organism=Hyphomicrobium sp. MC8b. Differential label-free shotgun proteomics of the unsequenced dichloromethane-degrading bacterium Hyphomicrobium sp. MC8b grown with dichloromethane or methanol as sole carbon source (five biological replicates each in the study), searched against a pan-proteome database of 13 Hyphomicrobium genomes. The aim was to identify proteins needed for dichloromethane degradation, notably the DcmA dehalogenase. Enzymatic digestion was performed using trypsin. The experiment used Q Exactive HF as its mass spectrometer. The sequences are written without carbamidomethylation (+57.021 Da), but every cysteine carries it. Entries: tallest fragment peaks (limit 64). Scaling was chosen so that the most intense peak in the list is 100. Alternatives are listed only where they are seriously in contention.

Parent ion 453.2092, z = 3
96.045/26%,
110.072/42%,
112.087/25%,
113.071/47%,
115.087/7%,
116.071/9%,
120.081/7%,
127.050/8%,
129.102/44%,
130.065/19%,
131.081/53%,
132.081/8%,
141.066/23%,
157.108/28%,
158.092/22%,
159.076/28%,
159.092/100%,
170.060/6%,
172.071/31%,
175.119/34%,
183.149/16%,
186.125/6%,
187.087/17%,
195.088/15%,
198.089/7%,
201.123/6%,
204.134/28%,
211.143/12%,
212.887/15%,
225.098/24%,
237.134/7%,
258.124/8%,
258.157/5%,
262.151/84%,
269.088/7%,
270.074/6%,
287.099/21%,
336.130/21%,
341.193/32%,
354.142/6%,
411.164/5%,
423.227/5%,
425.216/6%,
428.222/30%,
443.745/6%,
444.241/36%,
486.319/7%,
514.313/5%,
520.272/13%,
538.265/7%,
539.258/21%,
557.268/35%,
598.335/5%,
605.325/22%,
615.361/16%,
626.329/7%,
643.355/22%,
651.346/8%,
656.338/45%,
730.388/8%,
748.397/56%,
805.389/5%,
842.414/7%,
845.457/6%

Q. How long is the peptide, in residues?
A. A total of 13 residues.

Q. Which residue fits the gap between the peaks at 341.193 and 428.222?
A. Taking the difference yields 87.029, in agreement with serine (S), residue mass 87.032.

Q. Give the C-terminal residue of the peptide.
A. K (lysine).

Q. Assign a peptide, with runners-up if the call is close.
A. GTNGDAWVESHGK
Match probability: 99%

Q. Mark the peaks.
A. immonium H 110.072; y(1)-H2O 129.102; a(2) 131.081; b(2)-H2O 141.066; b(2) 159.076; immonium W 159.092; y(2)-H2O 186.125; y(2) 204.134; internal-NGD 287.099; internal-ESH-H2O 336.130; y(3) 341.193; internal-ESH 354.142; internal-ESHG 411.164; y(4) 428.222; y(5)-H2O 539.258; y(5) 557.268; y(6) 656.338; y(7) 842.414

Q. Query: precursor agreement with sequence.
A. From the calculated m/z, 453.2092, an error of -0.1 ppm follows.

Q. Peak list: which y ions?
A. y2, y3, y4, y5, y6 and y7.